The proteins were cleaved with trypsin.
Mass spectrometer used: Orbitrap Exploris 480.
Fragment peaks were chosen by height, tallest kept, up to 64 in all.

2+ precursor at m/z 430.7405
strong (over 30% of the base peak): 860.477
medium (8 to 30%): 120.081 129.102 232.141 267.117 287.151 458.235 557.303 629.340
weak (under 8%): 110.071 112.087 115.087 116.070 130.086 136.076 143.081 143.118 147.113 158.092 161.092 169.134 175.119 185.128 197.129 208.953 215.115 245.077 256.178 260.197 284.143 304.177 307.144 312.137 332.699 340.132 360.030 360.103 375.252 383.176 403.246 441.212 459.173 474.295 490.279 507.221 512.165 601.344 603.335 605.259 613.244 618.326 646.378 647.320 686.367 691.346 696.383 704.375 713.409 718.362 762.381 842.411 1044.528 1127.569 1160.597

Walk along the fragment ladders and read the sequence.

The neutral mass is 859.466 Da for the 2+ precursor at m/z 430.7405.

With water plus a proton (19.018) as the starting point, the y ladder from the C-terminus reads:
y1 175.119: +156.101 = R
y2 232.141: +57.022 = G
y4 458.235: +226.094 = a gap that could be E + P
y5 557.303: +99.068 = V
y6 713.409: +156.106 = R
Going from the last y ion to the whole peptide (MH+): 147.06 = F

b series, N-terminal end first, starting from the mass of a proton (1.007):
b2 304.177: +303.170 = a gap that could be F + R
b3 403.246: +99.069 = V
b5 629.340: +226.094 = a gap that could be E + P
b6 686.367: +57.027 = G
Delta (MH+ - H2O - last b): 156.10 = R

Reading, N- to C-terminus: FRV[226.094 Da]GR (unresolved stretches are given as masses).

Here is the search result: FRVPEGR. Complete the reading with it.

The gap of 226.094 is PE, calculated 226.095.
Calculated mass 859.466 Da; observed 859.466 Da.

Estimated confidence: confident
Assignments:
immonium R-NH3 112.087
immonium F 120.081
y1-NH3+ 158.092
y1+ 175.119
y2-NH3+ 215.115
y2+ 232.141
b2-NH3+ 287.151
b2+ 304.177
a3+ 375.252
b3+ 403.246
y4-NH3+ 441.212
y4+ 458.235
y5+ 557.303
a5+ 601.344
b5+ 629.340
b6+ 686.367
y6-NH3+ 696.383
y6+ 713.409
p+ 860.477